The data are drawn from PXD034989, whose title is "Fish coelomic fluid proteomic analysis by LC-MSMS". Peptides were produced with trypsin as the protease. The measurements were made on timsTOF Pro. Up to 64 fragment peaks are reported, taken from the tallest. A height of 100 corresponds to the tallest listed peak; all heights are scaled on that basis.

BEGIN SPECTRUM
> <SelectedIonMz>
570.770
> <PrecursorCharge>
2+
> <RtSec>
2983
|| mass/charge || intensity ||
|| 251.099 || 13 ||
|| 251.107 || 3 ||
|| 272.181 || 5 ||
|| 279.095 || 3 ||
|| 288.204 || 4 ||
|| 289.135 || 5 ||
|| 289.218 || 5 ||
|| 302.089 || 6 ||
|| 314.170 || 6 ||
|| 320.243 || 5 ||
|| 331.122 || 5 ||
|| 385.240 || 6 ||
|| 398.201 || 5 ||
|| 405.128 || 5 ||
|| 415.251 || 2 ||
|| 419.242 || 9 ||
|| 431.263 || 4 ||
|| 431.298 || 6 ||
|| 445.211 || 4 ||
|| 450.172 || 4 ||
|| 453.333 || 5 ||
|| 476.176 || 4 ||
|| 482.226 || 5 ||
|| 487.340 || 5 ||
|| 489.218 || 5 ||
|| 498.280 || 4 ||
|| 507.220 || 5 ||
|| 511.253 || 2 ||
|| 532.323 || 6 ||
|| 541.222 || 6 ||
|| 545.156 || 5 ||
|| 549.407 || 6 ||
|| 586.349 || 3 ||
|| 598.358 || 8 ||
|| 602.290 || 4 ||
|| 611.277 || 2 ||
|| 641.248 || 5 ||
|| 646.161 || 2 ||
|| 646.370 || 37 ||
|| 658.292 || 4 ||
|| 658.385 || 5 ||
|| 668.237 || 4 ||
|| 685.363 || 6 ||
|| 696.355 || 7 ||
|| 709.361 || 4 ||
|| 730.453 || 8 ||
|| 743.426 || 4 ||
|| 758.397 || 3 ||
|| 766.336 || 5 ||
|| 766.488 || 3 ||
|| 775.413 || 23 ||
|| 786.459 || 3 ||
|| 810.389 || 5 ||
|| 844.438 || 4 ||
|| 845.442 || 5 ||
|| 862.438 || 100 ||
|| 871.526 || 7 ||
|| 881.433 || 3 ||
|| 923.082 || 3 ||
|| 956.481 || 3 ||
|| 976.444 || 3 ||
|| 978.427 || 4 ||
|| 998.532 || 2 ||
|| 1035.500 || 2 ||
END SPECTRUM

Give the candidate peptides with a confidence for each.
  DYSENILMR (prob. 99%)

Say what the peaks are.
- 419.242: y3
- 532.323: y4
- 646.370: y5
- 775.413: y6
- 862.438: y7
- 279.095: b2
- 289.135: y2-NH3
- 844.438: y7-H2O
- 251.099: a2
- 331.122: SEN internal

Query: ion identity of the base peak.
The peak at m/z 862.438 is y7: the last 7 residues (SENILMR), charge 1+.

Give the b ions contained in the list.
b2.

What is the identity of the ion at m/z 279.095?
The signal at m/z 279.095 is annotated b2: the first 2 residues (DY), charge 1+.